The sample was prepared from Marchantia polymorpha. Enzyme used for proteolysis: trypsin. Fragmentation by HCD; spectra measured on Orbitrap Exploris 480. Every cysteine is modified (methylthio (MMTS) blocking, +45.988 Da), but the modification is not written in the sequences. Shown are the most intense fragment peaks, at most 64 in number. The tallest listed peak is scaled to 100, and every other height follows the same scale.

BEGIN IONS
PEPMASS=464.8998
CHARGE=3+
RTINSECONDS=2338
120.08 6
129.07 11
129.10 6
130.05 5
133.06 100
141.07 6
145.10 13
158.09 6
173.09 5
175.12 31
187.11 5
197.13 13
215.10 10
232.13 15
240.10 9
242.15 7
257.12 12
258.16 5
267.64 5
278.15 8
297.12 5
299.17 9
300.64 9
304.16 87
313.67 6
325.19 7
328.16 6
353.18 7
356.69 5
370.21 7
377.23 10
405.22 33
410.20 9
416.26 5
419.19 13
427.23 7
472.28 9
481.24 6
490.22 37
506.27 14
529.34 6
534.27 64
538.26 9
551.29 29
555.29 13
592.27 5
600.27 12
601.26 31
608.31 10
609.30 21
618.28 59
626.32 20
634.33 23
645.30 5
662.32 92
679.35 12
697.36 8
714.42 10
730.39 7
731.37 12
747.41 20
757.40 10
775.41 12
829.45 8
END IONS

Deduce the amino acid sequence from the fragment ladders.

Converting the precursor at m/z 464.8998 (3+) to neutral mass gives 1391.678 Da.

From a start of water plus a proton (19.018), the y ions read from the C-terminal end:
y1 175.12: +156.10 = R
y2 304.16: +129.04 = E
y3 419.19: +115.03 = D
y4 490.22: +71.03 = A
y5 618.28: +128.06 = Q
y6 731.37: +113.09 = L/I
From the last y ion to the intact peptide (MH+): 661.31 = a stretch that the mass alone does not identify

Reading the b ions from the N-terminus, with a proton (1.007) as the start:
b2 258.16: +257.15 = a gap that could be E + K, or R + T
b3 405.22: +147.06 = F
b4 534.27: +129.05 = E
b5 662.32: +128.05 = Q
b6 775.41: +113.09 = L/I

These steps get as far as (257.15 Da)FEQLQADER, leaving the gaps open. Any L could be I.

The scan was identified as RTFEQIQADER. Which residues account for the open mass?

- RT: calculated 257.149, observed 257.15
Its calculated mass is 1391.679 Da, and the precursor gives 1391.678.

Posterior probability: 99%
Assigned peaks:
m/z 120.08: F immonium
m/z 158.09: y1-NH3
m/z 175.12: y1
m/z 242.15: internal-QI
m/z 258.16: b2
m/z 267.64: b4 2+
m/z 300.64: y5-H2O 2+
m/z 304.16: y2
m/z 370.21: internal-QIQ
m/z 377.23: a3
m/z 405.22: b3
m/z 419.19: y3
m/z 490.22: y4
m/z 506.27: a4
m/z 534.27: b4
m/z 600.27: y5-H2O
m/z 601.26: y5-NH3
m/z 618.28: y5
m/z 634.33: a5
m/z 645.30: b5-NH3
m/z 662.32: b5
m/z 731.37: y6
m/z 747.41: a6
m/z 757.40: b6-H2O
m/z 775.41: b6
Probable co-eluting peptide: VDGQLAVAR, charge 2, m/z 464.76; its peaks: b2 215.10, y4 416.26, y5 529.34, y7 714.42, y8 829.45